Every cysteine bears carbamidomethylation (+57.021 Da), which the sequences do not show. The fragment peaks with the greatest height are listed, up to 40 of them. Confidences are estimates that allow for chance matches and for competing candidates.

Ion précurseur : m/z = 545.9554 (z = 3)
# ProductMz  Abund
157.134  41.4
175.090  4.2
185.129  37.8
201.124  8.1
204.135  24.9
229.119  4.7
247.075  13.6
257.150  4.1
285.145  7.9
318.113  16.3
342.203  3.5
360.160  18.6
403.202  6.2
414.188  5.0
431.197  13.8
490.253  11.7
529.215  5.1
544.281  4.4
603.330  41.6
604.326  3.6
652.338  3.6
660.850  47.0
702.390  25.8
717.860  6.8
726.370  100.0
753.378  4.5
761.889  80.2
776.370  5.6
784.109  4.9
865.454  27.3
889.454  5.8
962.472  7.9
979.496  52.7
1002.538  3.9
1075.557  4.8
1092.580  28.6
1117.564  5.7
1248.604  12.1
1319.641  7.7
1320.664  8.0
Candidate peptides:
#1 IAMDILNYVGRADGK | 0.99
Mods: none | Molecular formula: C71H118N20O22S | Theoretical neutral mass: 1634.8450 Da | Precursor mass error: -0.4 ppm | Bonds covered: 9 of 14 | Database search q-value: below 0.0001 | Protein match: Afadin- and alpha-actinin-binding protein (SSX2IP, Q9Y2D8) | Residues: 224-238 | Order not fixed by the main ion series: V9-D13, G14-K15
Ion assignments: 157.134 a2, 185.129 b2, 201.124 DI-28 internal, 204.135 y2, 229.119 DI internal, 247.075 MD internal, 318.113 AMD internal, 342.203 DIL internal, 360.160 MDI internal, 403.202 a4, 431.197 b4, 490.253 y9^2, 544.281 b5, 652.338 y12-17^2, 660.850 y12^2, 702.390 y7, 717.860 y13-17^2, 726.370 y13^2, 753.378 y14-17^2, 761.889 y14^2, 865.454 y8, 962.472 y9-17, 979.496 y9, 1075.557 y10-17, 1092.580 y10

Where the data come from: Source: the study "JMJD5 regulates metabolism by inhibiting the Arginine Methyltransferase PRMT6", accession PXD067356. Species in the dataset: Homo sapiens and Mus musculus. Sample conditions: genotype: JMJD5 catalytically dead mutant. Protease: trypsin. Tandem mass spectra were obtained on Orbitrap Fusion Lumos by means of HCD fragmentation.